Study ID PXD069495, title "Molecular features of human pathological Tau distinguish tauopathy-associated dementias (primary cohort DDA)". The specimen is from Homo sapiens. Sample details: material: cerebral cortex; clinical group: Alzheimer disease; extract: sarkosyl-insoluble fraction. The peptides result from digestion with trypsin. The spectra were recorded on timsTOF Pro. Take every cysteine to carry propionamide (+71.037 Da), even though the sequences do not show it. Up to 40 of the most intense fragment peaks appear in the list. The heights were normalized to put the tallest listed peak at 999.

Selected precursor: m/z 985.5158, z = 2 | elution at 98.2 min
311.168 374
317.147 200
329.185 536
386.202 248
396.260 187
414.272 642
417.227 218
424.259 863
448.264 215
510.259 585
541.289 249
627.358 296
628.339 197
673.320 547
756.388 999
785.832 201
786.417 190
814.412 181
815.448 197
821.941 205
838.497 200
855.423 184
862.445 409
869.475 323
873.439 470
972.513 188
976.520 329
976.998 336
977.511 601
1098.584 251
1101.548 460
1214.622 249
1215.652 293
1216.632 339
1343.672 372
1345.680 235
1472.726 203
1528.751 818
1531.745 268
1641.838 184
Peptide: AGLSIGQEIEVSLYTFDK
Chance of being right: 0.99
Could also be: n/a
Mods: none; Molecular formula: C89H140N20O30; Calculated mass: 1969.0044 Da; Precursor mass error: +6.4 ppm; Source protein: Vesicle-fusing ATPase (NSF, P46459); Specificity: one end was not made by the enzyme; Order not shown by the fragments: A1-S4, G6-Q7, T15-K18
Annotation: y4 510.259; y5 673.320; y6 786.417; y7 873.439; y8 972.513; y9 1101.548; y10 1214.622; y11 1343.672; y13 1528.751; y14 1641.838; b4 329.185; b7 627.358; b8 756.388; b9 869.475; y7-H2O 855.423; b4-H2O 311.168; b5-H2O 424.259; prec-H2O²⁺ 976.520; prec-NH3²⁺ 976.998; int(SIGQ) 386.202